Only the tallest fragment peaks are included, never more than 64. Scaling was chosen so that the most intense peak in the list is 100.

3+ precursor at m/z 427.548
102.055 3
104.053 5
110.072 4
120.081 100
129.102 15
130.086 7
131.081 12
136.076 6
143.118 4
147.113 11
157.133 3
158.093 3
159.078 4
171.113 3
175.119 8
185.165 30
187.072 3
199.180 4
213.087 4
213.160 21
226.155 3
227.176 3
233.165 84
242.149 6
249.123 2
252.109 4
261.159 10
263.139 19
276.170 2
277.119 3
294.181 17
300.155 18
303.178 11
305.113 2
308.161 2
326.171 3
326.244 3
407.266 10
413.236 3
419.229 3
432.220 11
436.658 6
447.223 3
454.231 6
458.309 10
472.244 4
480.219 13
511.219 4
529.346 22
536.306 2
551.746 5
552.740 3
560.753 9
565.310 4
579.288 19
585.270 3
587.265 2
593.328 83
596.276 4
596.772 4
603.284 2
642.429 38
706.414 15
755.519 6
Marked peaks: y1 +R at 175.119, y3 +AG at 303.178, y4 +E at 432.220, y5 +F at 579.288, b4 at 472.244, b5 +M at 603.284, y1-NH3 at 158.093, b2-H2O at 213.087, b3-H2O at 326.171, b4-H2O at 454.231, b5-H2O at 585.270, a1 at 102.055, internal VFEA at 447.223, M immonium at 104.053, F immonium at 120.081
Best candidate: ETIQMVFEAGR
Estimated confidence: 99%
Alternative assignments: none found
Modified residues: none; Elemental formula: C55H89N15O18S; Matched intensity: 25%; From protein: Vitellogenin (PSYICH_LOCUS4159, A0A9P0GA57); Residues: 1373-1383; Organism: Psylliodes chrysocephalus; Precursor neutral mass: 1279.622 Da

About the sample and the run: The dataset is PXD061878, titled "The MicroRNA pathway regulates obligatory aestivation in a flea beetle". This sample is of Psylliodes chrysocephalus origin. The sample: material: whole body, adult females (pool of 4). The digestion used trypsin. The fragmentation method was HCD, and the measurements were made on Q Exactive.